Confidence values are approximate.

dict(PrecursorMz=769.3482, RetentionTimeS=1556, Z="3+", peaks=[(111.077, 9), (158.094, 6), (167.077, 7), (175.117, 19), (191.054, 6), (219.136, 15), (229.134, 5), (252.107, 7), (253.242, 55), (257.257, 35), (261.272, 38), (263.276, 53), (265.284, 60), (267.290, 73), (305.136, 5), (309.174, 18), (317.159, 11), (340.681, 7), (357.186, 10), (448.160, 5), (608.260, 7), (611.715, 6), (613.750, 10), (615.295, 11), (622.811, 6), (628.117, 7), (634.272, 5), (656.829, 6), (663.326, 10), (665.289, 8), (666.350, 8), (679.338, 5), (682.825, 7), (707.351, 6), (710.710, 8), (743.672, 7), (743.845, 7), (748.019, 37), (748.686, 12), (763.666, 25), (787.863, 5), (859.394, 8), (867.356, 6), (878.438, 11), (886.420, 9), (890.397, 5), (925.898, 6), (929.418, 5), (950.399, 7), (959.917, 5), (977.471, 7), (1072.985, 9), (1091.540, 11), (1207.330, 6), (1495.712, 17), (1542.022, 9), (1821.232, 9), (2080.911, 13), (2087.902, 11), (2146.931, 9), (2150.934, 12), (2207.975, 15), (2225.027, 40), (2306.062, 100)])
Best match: (+304.21)-DENQSVNHQM(+15.99)AQDDAQR
Posterior probability: 90%
Modifications: a TMTpro tag on the N-terminus and oxidation on M10 | Molecular formula: C84[13C]7H145N29[15N]2O37S | Calculated monoisotopic mass: 2305.0314 Da | Mass error: -3.7 ppm | Share of listed intensity explained: 16% | Cleavages seen: 6 of 16 | Protein's organism: Cricetulus griseus | Order not fixed by the main ion series: D1-N3, Q4-V6, H8-Q9, M10-A11, Q12-Q16
Fragment annotation: y1-NH3 158.094 | y1 175.117 | y3-NH3 357.186 | y10++ 608.260 | b3 663.326 | y11++ 665.289 | b10-NH3++ 743.845 | prec-CH4SO+++ 748.019 | prec-NH3+++ 763.666 | b11++ 787.863 | y8 950.399 | b6 977.471 | b7 1091.540

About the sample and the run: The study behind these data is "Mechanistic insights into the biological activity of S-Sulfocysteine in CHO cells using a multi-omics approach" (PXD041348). The sample originates from Cricetulus griseus. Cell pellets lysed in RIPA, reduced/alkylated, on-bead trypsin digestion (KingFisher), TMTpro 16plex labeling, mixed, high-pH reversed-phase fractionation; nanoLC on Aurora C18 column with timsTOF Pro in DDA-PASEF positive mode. Sample conditions: run type: fraction series; strain: CHO-K1 GS; material: cells; extract: tryptic peptides, high pH reversed-phase fraction; fraction: fraction 1. Digested with trypsin. The mass spectrometer used for acquisition was timsTOF Pro.